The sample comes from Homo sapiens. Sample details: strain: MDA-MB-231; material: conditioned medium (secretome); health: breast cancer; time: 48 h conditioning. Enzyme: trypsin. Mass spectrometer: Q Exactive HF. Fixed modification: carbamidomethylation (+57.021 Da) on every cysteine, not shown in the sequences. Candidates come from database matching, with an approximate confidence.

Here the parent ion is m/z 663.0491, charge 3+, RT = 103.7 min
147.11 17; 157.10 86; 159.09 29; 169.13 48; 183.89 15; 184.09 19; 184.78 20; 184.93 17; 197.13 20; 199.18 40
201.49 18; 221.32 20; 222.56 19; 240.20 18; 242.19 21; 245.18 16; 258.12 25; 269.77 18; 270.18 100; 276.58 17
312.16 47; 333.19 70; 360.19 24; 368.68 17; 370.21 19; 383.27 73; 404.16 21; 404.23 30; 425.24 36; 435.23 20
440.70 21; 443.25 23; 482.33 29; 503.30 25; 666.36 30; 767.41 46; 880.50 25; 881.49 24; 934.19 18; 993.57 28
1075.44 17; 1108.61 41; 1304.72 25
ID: [Carbamyl]-LLIVSNPVDILTYVAWK
Confidence: 80%
Also possible: [Carbamyl]-LIIVSNPVDILTYVAWK 10%
Neutral mass: 1986.125 Da
Annotation for the first candidate:
m/z 147.11: y1
m/z 157.10: b1
m/z 159.09: imm. W
m/z 169.13: int PV-CO
m/z 197.13: int PV
m/z 242.19: a2
m/z 258.12: int AW
m/z 270.18: b2
m/z 312.16: int PVD
m/z 333.19: y2
m/z 383.27: b3
m/z 404.23: y3
m/z 425.24: int PVDI
m/z 435.23: int TYVA
m/z 443.25: int DILT
m/z 482.33: b4
m/z 503.30: y4
m/z 666.36: y5
m/z 767.41: y6
m/z 880.50: y7
m/z 993.57: y8
m/z 1108.61: y9
m/z 1304.72: y11